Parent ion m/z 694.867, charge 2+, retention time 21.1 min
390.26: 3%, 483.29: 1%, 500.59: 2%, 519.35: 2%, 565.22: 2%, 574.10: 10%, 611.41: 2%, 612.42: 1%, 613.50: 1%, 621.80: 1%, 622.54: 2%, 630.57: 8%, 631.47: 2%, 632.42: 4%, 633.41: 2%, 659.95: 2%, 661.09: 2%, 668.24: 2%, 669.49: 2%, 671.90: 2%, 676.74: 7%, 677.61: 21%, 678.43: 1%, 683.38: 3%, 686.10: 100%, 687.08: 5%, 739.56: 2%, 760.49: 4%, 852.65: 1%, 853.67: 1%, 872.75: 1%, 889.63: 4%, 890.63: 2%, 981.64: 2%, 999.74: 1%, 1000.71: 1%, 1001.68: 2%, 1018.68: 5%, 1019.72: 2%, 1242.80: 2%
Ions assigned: y3 = 390.26, y5 = 632.42, y6 = 760.49, y7 = 889.63, y8 = 1018.68, y9(2+) = 574.10, y10(2+) = 630.57, b6-H2O = 739.56, parent-H2O(2+) = 686.10, y5 13C = 633.41, y7 13C = 890.63, y8 13C = 1019.72
Assignment: EIKEEKLENEK
Chance of being right: 0.99
Modified residues: none | Elemental formula: C59H101N15O23 | Calculated monoisotopic mass: 1387.7195 Da | Matched intensity: 65% | Bond coverage: 7 of 10 | Residues the ladder does not order: L7-E8, N9-K11

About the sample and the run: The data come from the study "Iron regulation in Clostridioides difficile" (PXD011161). In terms of species, the sample is from Clostridioides difficile 050-P50-2011. Recorded for this sample: material: cells (cytoplasmic proteome); genotype: wild type; treatment: high iron; dose: 15 µM iron; time: exponential growth phase; medium: Clostridium difficile minimal medium (CDMM). Proteins were digested with trypsin. Note that the data were acquired on LTQ Orbitrap Elite with CID fragmentation. Fragment m/z values are accurate only to about 0.5.